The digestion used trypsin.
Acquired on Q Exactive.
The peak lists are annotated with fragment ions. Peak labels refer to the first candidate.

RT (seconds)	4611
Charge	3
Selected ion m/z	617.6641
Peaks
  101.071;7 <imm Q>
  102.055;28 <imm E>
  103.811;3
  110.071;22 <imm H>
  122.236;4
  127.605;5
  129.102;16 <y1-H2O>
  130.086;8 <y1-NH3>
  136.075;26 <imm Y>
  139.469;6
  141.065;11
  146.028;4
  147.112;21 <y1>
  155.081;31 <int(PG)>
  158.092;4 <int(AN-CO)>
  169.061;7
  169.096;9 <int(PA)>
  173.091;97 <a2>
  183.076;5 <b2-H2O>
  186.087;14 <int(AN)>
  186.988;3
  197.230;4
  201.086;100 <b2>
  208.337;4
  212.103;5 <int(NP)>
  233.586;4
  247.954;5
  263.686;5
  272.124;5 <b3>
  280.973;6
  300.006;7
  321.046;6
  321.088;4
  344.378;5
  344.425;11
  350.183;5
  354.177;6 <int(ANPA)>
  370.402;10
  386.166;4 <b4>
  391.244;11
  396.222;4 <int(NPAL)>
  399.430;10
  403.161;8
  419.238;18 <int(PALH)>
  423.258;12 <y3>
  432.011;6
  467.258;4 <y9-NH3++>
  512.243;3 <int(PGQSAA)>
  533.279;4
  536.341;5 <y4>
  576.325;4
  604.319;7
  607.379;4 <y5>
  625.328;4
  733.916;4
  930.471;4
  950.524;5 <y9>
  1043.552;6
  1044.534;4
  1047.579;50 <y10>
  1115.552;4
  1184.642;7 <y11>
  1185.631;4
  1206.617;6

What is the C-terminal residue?
Residue: lysine (K).

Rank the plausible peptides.
* AEANPALHPGQSAAIYLK | 99%

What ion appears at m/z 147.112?
The peak at m/z 147.112 comes from y1, that is, the last residue (K), charge 1+.

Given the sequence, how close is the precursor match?
Since the calculated m/z is 617.6635, the error works out to +1.0 ppm.